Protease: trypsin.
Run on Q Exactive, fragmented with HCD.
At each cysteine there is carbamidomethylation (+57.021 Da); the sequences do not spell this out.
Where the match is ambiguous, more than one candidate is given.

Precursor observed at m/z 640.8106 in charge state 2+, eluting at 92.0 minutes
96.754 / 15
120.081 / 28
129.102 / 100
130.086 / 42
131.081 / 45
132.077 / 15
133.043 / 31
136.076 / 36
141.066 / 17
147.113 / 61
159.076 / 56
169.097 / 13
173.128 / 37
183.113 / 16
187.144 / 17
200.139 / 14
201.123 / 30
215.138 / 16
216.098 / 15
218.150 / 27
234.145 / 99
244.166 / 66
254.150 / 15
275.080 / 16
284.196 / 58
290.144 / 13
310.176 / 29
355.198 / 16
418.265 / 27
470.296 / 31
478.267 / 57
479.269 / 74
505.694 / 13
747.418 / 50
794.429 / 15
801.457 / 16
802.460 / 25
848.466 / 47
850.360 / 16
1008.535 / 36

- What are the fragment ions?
  y1	147.113
y2	234.145
y4	418.265
y7	747.418
y8	848.466
b2	159.076
y1-H2O	129.102
y1-NH3	130.086
b2-H2O	141.066
a2	131.081
Imm-C(cam)	133.043

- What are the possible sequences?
  GTNCTSLEAISK (almost certain, 99%)

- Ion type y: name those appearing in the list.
  y1, y2, y4, y7 and y8.